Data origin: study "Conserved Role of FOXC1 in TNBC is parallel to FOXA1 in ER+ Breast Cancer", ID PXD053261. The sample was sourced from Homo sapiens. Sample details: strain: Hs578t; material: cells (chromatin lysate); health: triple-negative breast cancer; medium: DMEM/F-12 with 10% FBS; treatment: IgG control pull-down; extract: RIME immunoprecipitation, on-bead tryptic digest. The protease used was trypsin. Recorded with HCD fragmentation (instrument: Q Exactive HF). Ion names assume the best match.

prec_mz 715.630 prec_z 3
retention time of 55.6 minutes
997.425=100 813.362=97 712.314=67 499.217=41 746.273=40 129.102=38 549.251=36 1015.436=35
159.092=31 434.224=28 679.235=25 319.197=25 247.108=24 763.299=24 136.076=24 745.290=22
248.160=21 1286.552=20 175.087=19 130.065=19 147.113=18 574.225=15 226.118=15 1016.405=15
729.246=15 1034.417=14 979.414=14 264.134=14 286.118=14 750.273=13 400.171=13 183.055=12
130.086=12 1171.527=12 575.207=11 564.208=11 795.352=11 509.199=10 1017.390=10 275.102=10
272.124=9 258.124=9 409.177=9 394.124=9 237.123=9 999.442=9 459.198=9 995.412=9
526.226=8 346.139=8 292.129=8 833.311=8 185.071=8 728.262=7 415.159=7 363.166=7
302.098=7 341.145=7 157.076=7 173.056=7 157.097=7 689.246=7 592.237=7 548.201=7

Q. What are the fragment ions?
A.
y1	147.113
y2	248.160
y3	319.197
y4	434.224
y5	549.251
y6	712.314
y7	813.362
y8	999.442
b2	275.102
b3	346.139
b5	575.207
b6	689.246
b7	746.273
b10	1017.390
y1-H2O	129.102
y1-NH3	130.086
y7-H2O	795.352
b7-H2O	728.262
b7-NH3	729.246
a2	247.108
GV internal	157.097
DG internal	173.056
GVD internal	272.124
DGE internal	302.098
YDD internal	394.124
ANDN internal	415.159
immonium Y	136.076
immonium W	159.092

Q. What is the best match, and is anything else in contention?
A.
- [Gln->pyro-Glu]-QYANDNGVDGEWTYDDATK [99%]